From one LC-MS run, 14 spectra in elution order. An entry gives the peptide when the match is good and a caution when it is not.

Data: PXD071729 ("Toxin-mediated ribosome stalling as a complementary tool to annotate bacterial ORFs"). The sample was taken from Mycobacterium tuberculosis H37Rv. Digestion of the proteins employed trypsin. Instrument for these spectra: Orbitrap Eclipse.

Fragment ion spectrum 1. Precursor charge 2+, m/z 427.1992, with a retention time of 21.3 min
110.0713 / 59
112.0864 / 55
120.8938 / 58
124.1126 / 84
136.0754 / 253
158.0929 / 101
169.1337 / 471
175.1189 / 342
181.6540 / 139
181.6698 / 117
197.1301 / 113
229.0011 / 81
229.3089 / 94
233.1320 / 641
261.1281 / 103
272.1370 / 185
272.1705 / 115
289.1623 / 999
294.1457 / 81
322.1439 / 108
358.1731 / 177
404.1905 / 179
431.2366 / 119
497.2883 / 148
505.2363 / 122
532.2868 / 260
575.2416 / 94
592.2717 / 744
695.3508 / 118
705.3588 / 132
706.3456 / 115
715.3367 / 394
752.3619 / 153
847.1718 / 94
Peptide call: M[Oxidation]LSTDNR as its M+1 isotope, probability 0.90
Fragment matches:
112.0864 → imm(R-NH3)
158.0929 → y1-NH3
175.1189 → y1
197.1301 → b2-CH4SO
233.1320 → a2
261.1281 → b2
272.1370 → y2-NH3
289.1623 → y2
404.1905 → y3
505.2363 → y4
575.2416 → y5-NH3
592.2717 → y5
705.3588 → y6

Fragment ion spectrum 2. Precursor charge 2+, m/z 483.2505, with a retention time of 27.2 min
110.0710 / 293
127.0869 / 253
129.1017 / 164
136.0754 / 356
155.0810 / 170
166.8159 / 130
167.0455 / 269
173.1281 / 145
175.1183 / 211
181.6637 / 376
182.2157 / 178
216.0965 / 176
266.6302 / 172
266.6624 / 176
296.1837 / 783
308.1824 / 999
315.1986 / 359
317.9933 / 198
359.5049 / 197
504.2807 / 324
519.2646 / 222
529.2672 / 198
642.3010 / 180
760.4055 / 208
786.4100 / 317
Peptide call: unassigned

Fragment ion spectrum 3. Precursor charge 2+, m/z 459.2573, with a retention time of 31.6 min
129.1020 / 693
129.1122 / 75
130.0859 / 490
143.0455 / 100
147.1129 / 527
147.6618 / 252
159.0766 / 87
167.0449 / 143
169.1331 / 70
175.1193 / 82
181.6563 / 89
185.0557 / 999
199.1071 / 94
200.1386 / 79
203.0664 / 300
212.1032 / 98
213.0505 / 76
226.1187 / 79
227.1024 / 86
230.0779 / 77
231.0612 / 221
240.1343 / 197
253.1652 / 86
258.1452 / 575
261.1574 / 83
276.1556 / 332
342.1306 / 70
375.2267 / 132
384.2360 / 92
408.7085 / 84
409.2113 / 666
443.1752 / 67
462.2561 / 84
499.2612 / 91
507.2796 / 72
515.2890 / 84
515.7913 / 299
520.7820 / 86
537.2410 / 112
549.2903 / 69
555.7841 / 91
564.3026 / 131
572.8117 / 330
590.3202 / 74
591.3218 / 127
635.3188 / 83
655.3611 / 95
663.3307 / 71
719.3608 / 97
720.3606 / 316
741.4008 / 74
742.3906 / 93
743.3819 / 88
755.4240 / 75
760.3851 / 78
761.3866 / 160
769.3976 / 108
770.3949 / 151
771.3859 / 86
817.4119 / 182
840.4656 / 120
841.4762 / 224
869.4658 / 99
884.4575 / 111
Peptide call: unassigned

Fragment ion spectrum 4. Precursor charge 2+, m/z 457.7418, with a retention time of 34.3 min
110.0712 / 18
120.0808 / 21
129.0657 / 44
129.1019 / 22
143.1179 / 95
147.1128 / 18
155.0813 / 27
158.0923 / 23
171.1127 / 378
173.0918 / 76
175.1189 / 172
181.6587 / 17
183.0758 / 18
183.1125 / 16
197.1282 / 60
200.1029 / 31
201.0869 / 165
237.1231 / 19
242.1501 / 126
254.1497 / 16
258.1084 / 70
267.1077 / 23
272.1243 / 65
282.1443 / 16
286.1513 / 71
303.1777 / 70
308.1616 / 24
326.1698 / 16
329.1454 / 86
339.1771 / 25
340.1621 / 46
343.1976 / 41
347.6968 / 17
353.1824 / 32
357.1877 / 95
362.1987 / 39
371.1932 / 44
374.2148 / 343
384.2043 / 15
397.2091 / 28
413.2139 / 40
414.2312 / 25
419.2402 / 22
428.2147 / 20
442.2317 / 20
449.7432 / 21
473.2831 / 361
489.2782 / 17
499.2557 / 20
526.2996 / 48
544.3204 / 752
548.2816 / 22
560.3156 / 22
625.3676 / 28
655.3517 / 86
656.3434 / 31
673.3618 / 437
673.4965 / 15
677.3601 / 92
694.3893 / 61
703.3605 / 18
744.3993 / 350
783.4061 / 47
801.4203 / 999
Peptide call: unassigned
Seems to contain ions of: LGAEAVAQR/2 at m/z 457.76, with b2 171.1127, y1 175.1189, b3 242.1501, y2 303.1777, b4 371.1932, y3 374.2148, b5 442.2317, y4 473.2831, y5 544.3204, y6 673.3618, y7 744.3993, y8 801.4203

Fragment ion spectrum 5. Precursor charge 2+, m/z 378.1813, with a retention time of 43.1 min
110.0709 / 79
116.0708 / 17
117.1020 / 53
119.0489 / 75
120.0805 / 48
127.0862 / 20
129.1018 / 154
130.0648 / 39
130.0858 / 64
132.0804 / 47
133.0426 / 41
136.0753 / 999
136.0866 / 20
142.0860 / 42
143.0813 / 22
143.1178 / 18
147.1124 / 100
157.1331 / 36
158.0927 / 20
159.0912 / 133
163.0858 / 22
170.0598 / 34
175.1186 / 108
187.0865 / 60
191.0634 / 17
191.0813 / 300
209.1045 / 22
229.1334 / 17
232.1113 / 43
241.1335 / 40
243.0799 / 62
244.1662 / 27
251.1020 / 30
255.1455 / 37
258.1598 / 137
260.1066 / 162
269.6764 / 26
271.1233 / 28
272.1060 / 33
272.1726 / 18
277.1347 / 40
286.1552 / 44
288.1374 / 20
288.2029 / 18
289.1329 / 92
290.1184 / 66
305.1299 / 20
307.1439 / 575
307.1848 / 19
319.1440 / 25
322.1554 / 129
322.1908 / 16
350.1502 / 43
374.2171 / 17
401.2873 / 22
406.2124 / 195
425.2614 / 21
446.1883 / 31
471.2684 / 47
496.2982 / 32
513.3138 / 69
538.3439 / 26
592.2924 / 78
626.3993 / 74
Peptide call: unidentified

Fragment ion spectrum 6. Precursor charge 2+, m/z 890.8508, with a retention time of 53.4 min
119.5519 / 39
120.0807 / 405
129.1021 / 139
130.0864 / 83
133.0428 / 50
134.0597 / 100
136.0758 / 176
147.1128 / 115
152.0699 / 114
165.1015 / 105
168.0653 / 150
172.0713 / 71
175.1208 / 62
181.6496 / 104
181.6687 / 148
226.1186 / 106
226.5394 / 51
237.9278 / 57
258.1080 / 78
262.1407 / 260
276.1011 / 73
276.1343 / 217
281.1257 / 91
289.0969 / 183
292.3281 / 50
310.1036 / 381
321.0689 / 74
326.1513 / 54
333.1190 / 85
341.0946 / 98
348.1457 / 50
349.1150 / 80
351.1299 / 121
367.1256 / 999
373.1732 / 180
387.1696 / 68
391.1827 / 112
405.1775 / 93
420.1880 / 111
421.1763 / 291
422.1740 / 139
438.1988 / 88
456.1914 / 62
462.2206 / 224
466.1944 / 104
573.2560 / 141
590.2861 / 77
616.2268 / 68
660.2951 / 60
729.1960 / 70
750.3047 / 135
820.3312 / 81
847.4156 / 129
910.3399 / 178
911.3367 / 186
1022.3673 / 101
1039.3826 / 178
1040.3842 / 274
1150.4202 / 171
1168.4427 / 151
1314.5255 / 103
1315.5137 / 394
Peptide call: no confident match

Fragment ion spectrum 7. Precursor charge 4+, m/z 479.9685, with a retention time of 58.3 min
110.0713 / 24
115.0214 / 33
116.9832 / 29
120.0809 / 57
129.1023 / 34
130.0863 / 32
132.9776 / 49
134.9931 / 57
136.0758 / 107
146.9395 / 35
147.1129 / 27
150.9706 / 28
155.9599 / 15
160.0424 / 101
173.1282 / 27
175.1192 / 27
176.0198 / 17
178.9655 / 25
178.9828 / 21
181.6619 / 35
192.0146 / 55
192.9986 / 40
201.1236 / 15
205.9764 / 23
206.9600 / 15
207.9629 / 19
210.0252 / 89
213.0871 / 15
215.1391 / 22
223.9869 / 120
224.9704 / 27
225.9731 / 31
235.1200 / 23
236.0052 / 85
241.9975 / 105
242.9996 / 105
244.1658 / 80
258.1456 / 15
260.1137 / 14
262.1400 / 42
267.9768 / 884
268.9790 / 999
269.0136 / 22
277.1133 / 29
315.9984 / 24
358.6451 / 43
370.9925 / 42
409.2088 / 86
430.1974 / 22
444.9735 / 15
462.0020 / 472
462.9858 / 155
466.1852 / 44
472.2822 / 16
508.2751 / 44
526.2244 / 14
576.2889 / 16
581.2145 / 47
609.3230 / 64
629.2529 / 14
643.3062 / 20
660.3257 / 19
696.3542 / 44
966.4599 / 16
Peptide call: unknown

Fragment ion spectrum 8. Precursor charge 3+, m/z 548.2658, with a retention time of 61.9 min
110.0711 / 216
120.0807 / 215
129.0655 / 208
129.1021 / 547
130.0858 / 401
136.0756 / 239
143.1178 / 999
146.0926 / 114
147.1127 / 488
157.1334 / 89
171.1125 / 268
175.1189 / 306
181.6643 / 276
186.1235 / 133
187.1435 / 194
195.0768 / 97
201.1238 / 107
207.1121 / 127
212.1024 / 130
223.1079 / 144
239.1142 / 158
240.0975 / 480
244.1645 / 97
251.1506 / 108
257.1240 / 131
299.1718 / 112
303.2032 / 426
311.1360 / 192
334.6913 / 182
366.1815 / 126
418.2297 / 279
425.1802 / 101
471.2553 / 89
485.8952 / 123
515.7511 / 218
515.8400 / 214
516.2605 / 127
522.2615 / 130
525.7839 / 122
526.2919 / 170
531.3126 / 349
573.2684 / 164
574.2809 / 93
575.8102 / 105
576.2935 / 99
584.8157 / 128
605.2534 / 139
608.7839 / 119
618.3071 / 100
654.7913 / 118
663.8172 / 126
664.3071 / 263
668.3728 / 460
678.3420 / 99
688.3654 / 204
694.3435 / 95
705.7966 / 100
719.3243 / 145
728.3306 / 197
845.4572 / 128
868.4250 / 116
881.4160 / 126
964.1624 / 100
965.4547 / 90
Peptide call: not identified

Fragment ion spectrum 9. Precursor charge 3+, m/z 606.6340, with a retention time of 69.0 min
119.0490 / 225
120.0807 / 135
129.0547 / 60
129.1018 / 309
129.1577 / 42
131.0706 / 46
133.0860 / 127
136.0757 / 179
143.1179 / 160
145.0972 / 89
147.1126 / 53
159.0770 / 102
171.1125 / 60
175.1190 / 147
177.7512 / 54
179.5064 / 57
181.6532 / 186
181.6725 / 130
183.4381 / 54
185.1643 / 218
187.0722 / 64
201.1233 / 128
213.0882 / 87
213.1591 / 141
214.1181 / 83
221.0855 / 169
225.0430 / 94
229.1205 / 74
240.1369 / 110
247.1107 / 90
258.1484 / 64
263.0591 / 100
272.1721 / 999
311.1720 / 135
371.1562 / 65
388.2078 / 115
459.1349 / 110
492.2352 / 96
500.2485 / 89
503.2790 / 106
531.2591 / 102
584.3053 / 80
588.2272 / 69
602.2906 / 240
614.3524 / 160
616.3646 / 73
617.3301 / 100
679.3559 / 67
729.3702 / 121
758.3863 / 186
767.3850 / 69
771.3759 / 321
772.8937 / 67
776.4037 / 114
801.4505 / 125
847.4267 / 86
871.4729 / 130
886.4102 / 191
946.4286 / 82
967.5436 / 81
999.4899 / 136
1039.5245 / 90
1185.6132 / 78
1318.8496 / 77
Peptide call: unknown

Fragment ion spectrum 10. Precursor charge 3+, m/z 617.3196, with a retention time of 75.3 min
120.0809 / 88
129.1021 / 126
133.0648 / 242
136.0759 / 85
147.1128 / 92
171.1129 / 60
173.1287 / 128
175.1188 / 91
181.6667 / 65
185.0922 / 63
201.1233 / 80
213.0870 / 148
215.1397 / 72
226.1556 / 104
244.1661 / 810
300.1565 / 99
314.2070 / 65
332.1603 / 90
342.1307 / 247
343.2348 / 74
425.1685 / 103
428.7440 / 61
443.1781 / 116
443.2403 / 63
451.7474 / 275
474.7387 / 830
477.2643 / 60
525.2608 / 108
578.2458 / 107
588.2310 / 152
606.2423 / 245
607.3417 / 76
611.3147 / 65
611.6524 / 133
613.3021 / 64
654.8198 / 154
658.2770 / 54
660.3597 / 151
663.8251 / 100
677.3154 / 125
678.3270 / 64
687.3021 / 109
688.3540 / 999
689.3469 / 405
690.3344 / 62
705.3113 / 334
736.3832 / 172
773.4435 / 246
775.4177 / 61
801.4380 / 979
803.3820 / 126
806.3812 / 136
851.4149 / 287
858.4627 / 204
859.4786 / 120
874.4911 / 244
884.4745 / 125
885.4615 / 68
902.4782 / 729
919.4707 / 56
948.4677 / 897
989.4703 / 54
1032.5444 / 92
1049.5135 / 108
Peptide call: none found

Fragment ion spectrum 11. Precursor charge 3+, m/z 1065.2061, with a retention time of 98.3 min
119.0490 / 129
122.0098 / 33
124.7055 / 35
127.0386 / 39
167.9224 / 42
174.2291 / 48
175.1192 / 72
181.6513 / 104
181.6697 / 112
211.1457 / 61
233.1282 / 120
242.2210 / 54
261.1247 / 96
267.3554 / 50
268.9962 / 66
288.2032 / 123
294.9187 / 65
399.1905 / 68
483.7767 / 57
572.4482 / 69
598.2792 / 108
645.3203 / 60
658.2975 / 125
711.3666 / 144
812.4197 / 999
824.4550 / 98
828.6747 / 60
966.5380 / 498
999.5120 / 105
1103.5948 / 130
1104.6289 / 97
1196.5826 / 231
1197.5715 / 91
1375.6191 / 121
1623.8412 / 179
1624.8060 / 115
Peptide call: no reliable match

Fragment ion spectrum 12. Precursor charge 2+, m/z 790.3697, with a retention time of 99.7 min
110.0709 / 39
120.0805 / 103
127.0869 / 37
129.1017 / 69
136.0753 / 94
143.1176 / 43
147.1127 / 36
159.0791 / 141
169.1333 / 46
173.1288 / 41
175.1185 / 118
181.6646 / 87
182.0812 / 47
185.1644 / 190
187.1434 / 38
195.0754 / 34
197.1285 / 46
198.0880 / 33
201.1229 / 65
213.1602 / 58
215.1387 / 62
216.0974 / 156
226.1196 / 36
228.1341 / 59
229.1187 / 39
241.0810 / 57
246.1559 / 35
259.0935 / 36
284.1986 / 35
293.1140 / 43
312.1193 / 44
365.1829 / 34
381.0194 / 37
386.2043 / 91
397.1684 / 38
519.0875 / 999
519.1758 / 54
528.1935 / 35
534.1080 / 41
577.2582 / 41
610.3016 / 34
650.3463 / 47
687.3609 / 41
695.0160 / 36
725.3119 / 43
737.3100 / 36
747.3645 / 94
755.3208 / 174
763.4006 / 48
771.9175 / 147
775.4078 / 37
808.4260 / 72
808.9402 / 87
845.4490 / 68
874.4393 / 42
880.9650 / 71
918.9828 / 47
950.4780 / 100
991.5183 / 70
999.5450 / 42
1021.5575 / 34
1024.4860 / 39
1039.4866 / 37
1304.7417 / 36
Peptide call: no confident match

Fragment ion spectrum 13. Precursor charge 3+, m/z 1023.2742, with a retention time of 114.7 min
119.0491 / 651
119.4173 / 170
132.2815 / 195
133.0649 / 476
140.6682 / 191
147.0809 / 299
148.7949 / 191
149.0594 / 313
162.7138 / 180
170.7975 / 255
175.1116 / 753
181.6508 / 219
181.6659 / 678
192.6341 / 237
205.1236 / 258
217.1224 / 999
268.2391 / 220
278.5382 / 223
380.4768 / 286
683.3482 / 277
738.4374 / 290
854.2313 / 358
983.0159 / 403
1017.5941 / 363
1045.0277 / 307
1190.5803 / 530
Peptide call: unknown

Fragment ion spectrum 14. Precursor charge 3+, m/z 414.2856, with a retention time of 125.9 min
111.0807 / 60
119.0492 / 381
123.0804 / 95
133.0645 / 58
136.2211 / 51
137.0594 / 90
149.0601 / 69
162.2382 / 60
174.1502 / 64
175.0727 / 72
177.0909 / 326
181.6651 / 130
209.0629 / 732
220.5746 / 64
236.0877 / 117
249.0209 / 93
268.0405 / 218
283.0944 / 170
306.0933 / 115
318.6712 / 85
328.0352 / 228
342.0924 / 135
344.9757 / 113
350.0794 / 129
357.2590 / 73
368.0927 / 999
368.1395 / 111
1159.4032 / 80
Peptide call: unidentified